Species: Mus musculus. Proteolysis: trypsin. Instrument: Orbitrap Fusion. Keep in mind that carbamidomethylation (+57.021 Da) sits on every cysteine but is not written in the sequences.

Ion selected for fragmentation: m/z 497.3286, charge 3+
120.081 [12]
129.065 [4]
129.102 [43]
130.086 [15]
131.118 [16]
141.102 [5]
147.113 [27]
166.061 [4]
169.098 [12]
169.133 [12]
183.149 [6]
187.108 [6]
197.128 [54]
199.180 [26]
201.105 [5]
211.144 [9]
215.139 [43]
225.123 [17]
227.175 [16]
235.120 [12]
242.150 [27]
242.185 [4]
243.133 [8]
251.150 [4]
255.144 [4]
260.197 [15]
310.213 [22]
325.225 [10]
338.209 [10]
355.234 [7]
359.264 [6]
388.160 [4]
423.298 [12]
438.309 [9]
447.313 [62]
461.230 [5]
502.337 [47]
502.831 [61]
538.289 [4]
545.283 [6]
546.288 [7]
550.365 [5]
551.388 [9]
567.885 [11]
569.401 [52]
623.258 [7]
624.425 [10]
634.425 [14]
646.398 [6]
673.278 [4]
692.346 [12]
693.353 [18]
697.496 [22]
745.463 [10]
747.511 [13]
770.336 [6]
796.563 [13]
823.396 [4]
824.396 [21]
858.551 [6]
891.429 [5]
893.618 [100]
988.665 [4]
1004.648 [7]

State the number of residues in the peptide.
13 residues in total.

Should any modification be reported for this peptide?
No, none.

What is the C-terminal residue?
Lysine, written K.

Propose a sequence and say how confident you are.
#1 ELLLQPVKPIVLK (secure)

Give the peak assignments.
129.102 y1-H2O | 130.086 y1-NH3 | 147.113 y1 | 169.133 internal PV-CO | 183.149 internal PI-CO | 197.128 internal PV | 199.180 internal LL-CO | 211.144 internal PI | 215.139 a2 | 225.123 b2-H2O | 227.175 internal LL | 242.150 internal LQ | 242.185 y2-H2O | 243.133 b2 | 260.197 y2 | 310.213 internal PIV | 325.225 internal PVK | 338.209 b3-H2O | 355.234 internal LLQ | 359.264 y3 | 423.298 internal PIVL | 438.309 internal VKPI | 447.313 y8++ | 502.831 y9-NH3++ | 567.885 y10++ | 569.401 y5 | 624.425 y11++ | 634.425 internal PVKPIV | 697.496 y6 | 796.563 y7 | 893.618 y8 | 1004.648 y9-NH3

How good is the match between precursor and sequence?
By calculation the m/z is 497.3287, which means an error of -0.2 ppm.

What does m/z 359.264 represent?
That peak, m/z 359.264, is y3: the last 3 residues (VLK), charge 1+.

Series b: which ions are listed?
b2.